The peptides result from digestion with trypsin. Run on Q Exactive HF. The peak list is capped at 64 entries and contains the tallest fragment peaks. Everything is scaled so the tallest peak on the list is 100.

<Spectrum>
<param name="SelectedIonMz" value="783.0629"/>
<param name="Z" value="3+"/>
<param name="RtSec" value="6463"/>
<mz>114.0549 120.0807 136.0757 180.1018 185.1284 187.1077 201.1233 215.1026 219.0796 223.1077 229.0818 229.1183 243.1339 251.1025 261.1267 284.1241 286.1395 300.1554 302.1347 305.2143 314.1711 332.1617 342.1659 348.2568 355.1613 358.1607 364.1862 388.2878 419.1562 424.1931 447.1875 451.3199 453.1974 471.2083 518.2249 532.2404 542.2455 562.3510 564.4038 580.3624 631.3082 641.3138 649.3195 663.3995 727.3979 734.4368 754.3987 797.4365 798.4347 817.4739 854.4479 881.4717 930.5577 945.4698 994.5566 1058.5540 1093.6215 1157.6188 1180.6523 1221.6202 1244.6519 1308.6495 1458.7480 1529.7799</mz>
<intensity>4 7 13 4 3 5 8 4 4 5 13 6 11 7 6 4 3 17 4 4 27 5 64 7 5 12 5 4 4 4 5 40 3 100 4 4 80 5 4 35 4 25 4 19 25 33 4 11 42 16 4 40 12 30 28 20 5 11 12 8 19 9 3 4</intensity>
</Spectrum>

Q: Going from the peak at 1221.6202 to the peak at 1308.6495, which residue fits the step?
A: Gap 87.0293: serine (S), residue mass 87.0320.

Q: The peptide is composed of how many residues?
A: The peptide has 18 residues.

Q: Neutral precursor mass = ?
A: 2346.167 Da [(m/z − 1.00728) × 3].

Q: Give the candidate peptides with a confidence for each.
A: [Acetyl]-ADLEAVLADVSYLM[Oxidation]AM[Oxidation]EK[TMTpro] (prob. 0.99)

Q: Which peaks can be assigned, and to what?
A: 451.3199 (y1 +K[TMTpro]), 580.3624 (y2 +E), 727.3979 (y3 +M[Oxidation]), 798.4347 (y4 +A), 945.4698 (y5 +M[Oxidation]), 1058.5540 (y6 +L), 1221.6202 (y7 +Y), 1308.6495 (y8 +S), 114.0549 (b1 +[Acetyl]-A), 229.0818 (b2 +D), 342.1659 (b3 +L), 471.2083 (b4 +E), 542.2455 (b5 +A), 641.3138 (b6 +V), 754.3987 (b7 +L), 562.3510 (y2-H2O), 663.3995 (y3-CH4SO), 734.4368 (y4-CH4SO), 881.4717 (y5-CH4SO), 994.5566 (y6-CH4SO), 1157.6188 (y7-CH4SO), 1244.6519 (y8-CH4SO), 1458.7480 (y10-CH4SO), 1529.7799 (y11-CH4SO), 453.1974 (b4-H2O), 314.1711 (a3), 185.1284 (internal-LA), 187.1077 (internal-VS), 201.1233 (internal-DL-CO), 215.1026 (internal-DV), 219.0796 (internal-M[Oxidation]A), 223.1077 (internal-SY-CO), 229.1183 (internal-DL), 243.1339 (internal-LE), 251.1025 (internal-SY), 261.1267 (internal-LM[Oxidation]), 284.1241 (internal-DVS-H2O), 286.1395 (internal-ADV), 300.1554 (internal-EAV), 302.1347 (internal-DVS), 332.1617 (internal-LM[Oxidation]A), 358.1607 (internal-DLE), 364.1862 (internal-SYL), 424.1931 (internal-YLM[Oxidation]), 136.0757 (immonium Y), 305.2143 (cleaved tag)

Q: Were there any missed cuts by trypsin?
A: No missed sites.

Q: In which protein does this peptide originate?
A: Beta-adrenergic receptor kinase 1 (Grk2, P26817), residues 2 to 19 (shared; other genes: 1).

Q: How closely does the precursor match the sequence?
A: From the calculated m/z, 783.0626, an error of +0.4 ppm follows.

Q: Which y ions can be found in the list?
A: y1, y2, y3, y4, y5, y6, y7 and y8.